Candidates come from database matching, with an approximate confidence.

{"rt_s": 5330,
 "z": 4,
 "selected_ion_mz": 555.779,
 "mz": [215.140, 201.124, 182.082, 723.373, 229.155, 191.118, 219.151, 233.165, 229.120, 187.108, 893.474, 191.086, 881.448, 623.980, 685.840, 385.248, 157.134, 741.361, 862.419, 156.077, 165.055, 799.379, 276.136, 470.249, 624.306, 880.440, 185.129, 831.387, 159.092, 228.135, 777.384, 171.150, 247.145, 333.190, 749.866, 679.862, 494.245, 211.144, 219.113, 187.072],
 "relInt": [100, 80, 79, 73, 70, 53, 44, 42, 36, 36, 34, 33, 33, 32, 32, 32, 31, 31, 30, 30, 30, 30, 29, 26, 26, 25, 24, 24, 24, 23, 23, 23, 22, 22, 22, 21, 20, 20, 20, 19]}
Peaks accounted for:
- 333.19: y3 +GTR
- 470.25: y4 +H
- 685.84: y12(2+)
- 749.87: y13(2+) +Q
- 187.07: b2 +EG
- 741.36: y13-17(2+)
Sequences that fit: {"EGFQFIQNAEKDTLEHGTR": 0.90}
PTMs: none; Molecular formula: C96H146N28O33; Monoisotopic mass: 2219.0607 Da; Share of listed intensity explained: 11%; Bonds covered: 5 of 18; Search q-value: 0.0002; Precursor neutral mass: 2219.087 Da; Order not shown by the fragments: E1-G2, F3-I6, N8-E15, G17-R19

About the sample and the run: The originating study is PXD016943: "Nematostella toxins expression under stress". Sample: Nematostella vectensis. Digestion enzyme: trypsin. Note that the data were acquired on Q Exactive with HCD fragmentation.